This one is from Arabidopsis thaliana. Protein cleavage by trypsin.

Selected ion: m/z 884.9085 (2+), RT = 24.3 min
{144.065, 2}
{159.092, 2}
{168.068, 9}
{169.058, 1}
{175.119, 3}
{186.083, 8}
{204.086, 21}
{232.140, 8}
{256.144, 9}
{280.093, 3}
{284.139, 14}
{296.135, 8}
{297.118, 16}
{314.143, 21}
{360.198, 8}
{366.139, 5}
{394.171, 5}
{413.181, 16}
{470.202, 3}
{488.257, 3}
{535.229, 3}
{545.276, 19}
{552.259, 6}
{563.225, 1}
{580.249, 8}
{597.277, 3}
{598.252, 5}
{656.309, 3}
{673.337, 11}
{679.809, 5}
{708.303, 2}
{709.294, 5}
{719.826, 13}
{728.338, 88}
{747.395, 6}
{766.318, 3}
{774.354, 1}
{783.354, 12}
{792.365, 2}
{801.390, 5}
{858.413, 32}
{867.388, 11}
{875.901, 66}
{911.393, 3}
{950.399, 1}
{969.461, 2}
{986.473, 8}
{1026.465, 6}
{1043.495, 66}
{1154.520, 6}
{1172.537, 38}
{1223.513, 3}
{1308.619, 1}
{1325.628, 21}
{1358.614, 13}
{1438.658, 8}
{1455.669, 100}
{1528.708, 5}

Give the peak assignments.
y1 175.119; y2 232.140; y3 360.198; y4 488.257; y5 545.276; y6 673.337; y7 801.390; y8 858.413; y9 986.473; y10 1043.495; y11 1172.537; y12 1358.614; y12++ 679.809; y13 1455.669; y13++ 728.338; y14++ 792.365; b3 314.143; b5 597.277; b8 911.393; y6-NH3 656.309; y10-NH3 1026.465; y11-H2O 1154.520; y13-NH3++ 719.826; b2-NH3 169.058; b3-H2O 296.135; b3-NH3 297.118; b4-NH3 394.171; b5-NH3 580.249; b6-H2O 708.303; b6-NH3 709.294; b7-NH3 766.318; precursor-H2O++ 875.901; int PW-CO 256.144; int PW 284.139; int PWE 413.181; int PWEG 470.202; imm W 159.092

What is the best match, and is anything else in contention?
QGQPWEGQGQQGQQGR
ID confidence: confident
Other contenders: none

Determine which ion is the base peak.
The signal at m/z 1455.669 is annotated y13: the last 13 residues (PWEGQGQQGQQGR), charge 1+.

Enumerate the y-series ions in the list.
y1, y2, y3, y4, y5, y6, y7, y8, y9, y10, y11, y12, y13 and y14.

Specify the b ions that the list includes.
b3, b5 and b8.